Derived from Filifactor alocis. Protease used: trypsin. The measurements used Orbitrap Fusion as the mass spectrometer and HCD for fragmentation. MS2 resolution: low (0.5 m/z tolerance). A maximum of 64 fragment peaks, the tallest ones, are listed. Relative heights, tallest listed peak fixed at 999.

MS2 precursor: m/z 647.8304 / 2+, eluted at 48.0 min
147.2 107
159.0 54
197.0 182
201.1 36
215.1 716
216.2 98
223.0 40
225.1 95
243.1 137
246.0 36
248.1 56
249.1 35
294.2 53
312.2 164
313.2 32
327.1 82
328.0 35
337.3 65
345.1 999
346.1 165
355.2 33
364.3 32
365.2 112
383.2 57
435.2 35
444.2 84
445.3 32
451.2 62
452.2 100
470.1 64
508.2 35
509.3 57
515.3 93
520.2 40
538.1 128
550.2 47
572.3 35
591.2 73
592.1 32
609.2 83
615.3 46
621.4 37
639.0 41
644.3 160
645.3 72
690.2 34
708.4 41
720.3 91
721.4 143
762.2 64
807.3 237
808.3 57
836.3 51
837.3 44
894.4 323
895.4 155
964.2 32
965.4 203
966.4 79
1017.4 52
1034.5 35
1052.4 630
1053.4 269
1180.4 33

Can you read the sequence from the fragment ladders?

At charge 2+, a precursor m/z of 647.8304 gives a neutral mass of 1293.646 Da.

y ions, from the C-terminus, starting at water plus a proton (19.018):
y1 147.2: +128.2 = K/Q
y2 248.1: +100.9 = T
y3 345.1: +97.0 = P
y4 444.2: +99.1 = V
y5 515.3: +71.1 = A
y6 644.3: +129.0 = E
y7 807.3: +163.0 = Y
y8 894.4: +87.1 = S
y9 965.4: +71.0 = A
y10 1052.4: +87.0 = S
The whole peptide (MH+) lies 242.3 above the last y ion, matching perhaps E + L/I, or K/Q + N (order unknown)

From these steps alone: [242.3 Da]SASYEAVPT(K/Q).

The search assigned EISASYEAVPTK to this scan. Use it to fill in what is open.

242.3 = EI (calculated 242.127)
The whole peptide comes to 1293.645 Da, against 1293.646 measured.

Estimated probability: 99%
Peak identities:
  147.2 y1 +K
  248.1 y2 +T
  345.1 y3 +P
  444.2 y4 +V
  515.3 y5 +A
  644.3 y6 +E
  807.3 y7 +Y
  894.4 y8 +S
  965.4 y9 +A
  1052.4 y10 +S
  243.1 b2 +EI
  327.1 y3-H2O
  1034.5 y10-H2O
  225.1 b2-H2O
  312.2 b3-H2O
  383.2 b4-H2O
  470.1 b5-H2O
  762.2 b7-H2O
  215.1 a2
  445.3 y4 M+1
  645.3 y6 M+1
  808.3 y7 M+1
  895.4 y8 M+1
  966.4 y9 M+1
  1053.4 y10 M+1